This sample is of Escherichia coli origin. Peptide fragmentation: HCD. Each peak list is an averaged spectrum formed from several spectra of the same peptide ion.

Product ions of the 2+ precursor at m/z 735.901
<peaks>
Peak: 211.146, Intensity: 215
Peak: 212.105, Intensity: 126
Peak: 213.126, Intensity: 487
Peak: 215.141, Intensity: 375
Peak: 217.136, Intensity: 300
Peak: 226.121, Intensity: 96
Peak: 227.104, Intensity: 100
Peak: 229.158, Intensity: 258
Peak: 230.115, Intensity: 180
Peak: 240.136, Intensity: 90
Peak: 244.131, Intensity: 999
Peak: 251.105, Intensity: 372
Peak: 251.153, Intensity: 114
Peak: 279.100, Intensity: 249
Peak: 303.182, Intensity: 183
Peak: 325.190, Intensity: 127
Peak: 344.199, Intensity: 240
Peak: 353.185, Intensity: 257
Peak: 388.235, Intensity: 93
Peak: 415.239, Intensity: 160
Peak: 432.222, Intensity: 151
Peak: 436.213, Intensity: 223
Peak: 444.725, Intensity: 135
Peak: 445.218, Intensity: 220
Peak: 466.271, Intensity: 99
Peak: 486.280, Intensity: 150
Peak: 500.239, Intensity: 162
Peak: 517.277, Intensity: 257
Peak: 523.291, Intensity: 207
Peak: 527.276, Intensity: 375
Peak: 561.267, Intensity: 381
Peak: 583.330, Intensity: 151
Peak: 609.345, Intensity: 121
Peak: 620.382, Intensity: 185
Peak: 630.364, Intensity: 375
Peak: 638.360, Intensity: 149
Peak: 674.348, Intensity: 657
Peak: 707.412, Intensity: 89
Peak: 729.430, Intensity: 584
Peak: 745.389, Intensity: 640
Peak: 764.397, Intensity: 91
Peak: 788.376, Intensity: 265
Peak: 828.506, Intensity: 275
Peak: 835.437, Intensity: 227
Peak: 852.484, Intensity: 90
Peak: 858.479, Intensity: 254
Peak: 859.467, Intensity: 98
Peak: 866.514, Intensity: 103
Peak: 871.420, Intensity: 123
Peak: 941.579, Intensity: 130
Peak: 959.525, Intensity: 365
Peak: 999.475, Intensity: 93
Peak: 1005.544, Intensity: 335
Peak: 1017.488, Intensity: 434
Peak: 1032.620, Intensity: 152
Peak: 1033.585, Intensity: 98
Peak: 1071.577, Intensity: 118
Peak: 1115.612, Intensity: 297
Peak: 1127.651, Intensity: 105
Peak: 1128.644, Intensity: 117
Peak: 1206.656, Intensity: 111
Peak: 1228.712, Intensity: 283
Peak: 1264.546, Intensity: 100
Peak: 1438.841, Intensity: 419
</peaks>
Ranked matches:
* Q(pyro)QIIGLAEVRDVF	0.90
Modified residues: cyclisation to pyroglutamate on Q1; Elemental formula: C67H107N17O20; Intensity explained: 11%; Backbone bonds with an ion: 6 of 12; Species: Escherichia coli
Peaks accounted for: 764.397 = y(6)+ | 835.437 = y(7)+ | 1005.544 = y(9)+ | 353.185 = b(3)+ | 466.271 = b(4)+ | 523.291 = b(5)+ | 707.412 = b(7)+ | 1206.656 = b(11)+ | 212.105 = a(2)+ | 325.190 = a(3)+